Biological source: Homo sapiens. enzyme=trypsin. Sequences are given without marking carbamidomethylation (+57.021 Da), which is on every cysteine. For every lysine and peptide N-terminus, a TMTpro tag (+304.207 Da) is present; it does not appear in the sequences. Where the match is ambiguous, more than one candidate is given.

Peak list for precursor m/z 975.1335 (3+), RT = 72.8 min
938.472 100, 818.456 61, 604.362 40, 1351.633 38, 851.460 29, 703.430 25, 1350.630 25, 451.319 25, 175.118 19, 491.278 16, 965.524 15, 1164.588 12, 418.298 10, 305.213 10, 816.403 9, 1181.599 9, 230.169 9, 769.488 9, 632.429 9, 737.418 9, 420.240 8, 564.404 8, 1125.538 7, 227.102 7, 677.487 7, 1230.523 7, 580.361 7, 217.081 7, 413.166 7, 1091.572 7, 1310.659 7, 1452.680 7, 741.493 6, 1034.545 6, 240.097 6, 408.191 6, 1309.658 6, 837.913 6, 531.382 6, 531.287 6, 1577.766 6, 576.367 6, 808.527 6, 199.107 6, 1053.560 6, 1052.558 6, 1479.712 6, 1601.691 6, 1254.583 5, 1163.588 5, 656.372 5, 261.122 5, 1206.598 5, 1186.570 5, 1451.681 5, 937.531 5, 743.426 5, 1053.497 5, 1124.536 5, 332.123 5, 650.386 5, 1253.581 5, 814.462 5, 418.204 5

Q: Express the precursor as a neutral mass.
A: Result 2922.379 Da; calc: (m/z − 1.00728) × 3.

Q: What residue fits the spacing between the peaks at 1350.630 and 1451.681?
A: A difference of 101.051 is observed; it matches threonine (T), residue mass 101.048.

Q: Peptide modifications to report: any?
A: No reportable modification.

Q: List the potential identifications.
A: DALVDFSEQYTPEADPYFIQDR
Certainty: very strong

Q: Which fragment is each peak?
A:
mz,ion
175.118,y1+
199.107,int. TP
217.081,int. SE
227.102,int. PE
261.122,int. PY
305.213,tag ion
408.191,int. PYF
413.166,int. PEAD
418.204,y3+
420.240,b1+
491.278,b2+
531.287,y4+
576.367,a3+
604.362,b3+
703.430,b4+
818.456,b5+
937.531,a6+
938.472,y7+
965.524,b6+
1034.545,b7-H2O+
1052.558,b7+
1053.497,y8+
1053.560,b7+ iso1
1124.536,y9+
1163.588,b8-H2O+
1181.599,b8+
1253.581,y10+
1254.583,y10+ iso1
1309.658,b9+
1310.659,b9+ iso1
1350.630,y11+
1351.633,y11+ iso1
1451.681,y12+
1452.680,y12+ iso1

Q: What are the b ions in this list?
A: b1, b2, b3, b4, b5, b6, b7, b8 and b9.

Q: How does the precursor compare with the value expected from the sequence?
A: The theoretical m/z is 975.1368, which gives an error of -3.3 ppm.

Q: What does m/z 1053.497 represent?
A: That's y8+ at m/z 1053.497, in other words the last 8 residues (DPYFIQDR), charge 1+.

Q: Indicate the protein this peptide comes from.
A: Latent-transforming growth factor beta-binding protein 1 (LTBP1, Q14766), residues 1591 to 1612.